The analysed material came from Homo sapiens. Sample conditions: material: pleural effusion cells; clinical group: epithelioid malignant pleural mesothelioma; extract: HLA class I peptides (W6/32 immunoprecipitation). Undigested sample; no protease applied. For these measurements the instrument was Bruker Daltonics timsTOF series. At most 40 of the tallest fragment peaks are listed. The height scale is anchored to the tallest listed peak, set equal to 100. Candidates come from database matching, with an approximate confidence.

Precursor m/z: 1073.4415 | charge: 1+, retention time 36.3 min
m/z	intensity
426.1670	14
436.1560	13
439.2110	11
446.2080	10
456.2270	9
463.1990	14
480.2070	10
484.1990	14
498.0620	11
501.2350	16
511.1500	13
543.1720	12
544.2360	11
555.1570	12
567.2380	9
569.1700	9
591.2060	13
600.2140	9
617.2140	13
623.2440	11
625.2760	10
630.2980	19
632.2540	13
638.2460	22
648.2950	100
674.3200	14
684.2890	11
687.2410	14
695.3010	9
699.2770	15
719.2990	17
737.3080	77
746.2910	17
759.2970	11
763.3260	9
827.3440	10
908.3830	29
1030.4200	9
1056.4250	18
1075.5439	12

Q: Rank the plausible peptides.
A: FYDPDVGNF (prob. 99%)

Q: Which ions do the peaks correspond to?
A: y6 (648.2950), y7 (763.3260), b3 (426.1670), b5 (638.2460), b6 (737.3080), b8 (908.3830), y6-H2O (630.2980), y7-NH3 (746.2910), b6-H2O (719.2990), p-NH3 (1056.4250)

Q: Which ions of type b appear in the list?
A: b3, b5, b6 and b8.

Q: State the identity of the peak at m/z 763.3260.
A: m/z 763.3260 is due to y7, that is, the last 7 residues (DPDVGNF), charge 1+.

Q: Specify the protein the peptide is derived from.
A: Histone deacetylase 3 (HDAC3, O15379), residues 8 to 16.